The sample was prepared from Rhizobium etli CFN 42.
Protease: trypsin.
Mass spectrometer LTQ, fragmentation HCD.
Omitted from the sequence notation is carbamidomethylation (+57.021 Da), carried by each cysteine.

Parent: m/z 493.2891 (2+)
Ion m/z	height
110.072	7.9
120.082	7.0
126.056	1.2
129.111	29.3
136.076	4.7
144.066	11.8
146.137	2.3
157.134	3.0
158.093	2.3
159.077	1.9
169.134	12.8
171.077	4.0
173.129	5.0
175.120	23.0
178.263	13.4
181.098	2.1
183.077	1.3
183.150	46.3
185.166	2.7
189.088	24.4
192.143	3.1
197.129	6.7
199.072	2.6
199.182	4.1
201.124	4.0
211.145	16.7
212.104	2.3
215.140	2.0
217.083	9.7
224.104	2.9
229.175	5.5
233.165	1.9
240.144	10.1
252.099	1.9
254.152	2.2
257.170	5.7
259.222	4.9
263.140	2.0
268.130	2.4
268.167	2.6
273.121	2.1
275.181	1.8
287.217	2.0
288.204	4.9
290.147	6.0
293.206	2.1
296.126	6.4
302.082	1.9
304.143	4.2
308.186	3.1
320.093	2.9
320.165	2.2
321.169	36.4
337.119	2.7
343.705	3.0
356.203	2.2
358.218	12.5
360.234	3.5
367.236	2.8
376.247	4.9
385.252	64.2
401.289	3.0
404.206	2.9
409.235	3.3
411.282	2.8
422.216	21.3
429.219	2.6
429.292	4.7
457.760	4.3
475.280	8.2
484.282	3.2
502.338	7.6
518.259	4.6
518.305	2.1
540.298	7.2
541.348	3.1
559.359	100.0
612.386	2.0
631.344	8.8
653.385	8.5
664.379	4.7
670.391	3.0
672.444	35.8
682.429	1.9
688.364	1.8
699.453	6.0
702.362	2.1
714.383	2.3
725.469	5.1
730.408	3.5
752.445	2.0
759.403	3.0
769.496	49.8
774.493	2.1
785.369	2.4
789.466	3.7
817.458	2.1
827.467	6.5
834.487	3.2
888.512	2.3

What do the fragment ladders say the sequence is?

Given a precursor m/z of 493.2891 and a charge of 2+, the neutral mass equals 984.564 Da.

y series, C-terminal end first, starting from the mass of water plus a proton (19.018):
y1 175.120: +156.102 = R
y2 288.204: +113.084 = L/I
y3 401.289: +113.085 = L/I
y4 502.338: +101.049 = T
y5 559.359: +57.021 = G
y6 672.444: +113.085 = L/I
y7 769.496: +97.052 = P
Delta (MH+ - last y): 216.07 = a mass that would fit D + T, or E + S

Together the steps give [gap 216.07]PLGTLLR, with each open stretch written as its mass. Mass does not tell L from I, so L stands for either.

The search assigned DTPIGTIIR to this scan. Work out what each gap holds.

216.07 Da is DT, whose residues add up to 216.075.
Calculated mass 984.560 Da; observed 984.564 Da.

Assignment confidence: confident, 99%
Peak assignments: 559.359: y5; 385.252: y7²⁺; 769.496: y7; 183.150: internal-PI-CO; 672.444: y6; 189.088: a2; 175.120: y1; 211.145: internal-PI; 217.083: b2; 502.338: y4; 197.129: internal-TI-H2O; 296.126: b3-H2O; 376.247: y7-H2O²⁺; 288.204: y2; 484.282: precursor-H2O²⁺; 541.348: y5-H2O; 401.289: y3; 268.167: internal-PIG; 199.072: b2-H2O; 158.093: y1-NH3; 215.140: internal-TI; 159.077: internal-GT